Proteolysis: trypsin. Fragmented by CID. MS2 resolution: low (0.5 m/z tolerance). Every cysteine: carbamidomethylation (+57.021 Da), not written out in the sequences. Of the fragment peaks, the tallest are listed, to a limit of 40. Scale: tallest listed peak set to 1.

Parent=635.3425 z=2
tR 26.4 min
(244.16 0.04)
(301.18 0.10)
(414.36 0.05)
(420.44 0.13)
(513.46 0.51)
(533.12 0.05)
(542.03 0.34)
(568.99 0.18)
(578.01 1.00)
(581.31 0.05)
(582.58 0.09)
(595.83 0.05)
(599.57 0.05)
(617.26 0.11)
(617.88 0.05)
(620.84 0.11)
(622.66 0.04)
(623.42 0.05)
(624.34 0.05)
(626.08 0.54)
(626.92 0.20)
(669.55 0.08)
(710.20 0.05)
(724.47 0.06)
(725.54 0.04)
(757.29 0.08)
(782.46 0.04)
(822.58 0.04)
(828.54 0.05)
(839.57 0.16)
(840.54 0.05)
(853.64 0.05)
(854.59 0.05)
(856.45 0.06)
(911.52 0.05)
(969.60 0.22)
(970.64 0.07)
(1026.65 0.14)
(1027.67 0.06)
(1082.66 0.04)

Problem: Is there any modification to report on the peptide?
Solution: Modifications to report: none.

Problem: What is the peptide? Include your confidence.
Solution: {"DEGEGLRVIGPK": "99%"}

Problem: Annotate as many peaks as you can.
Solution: y2 (244.16), y3 (301.18), y4 (414.36), y8²⁺ (420.44), y5 (513.46), y11-H2O²⁺ (568.99), y11²⁺ (578.01), p-H2O²⁺ (626.08), y6 (669.55), b7 (757.29), y7 (782.46), y8-NH3 (822.58), a8 (828.54), y8 (839.57), y8+i (840.54), b8 (856.45), b9 (969.60), b9+i (970.64), b10 (1026.65), b10+i (1027.67)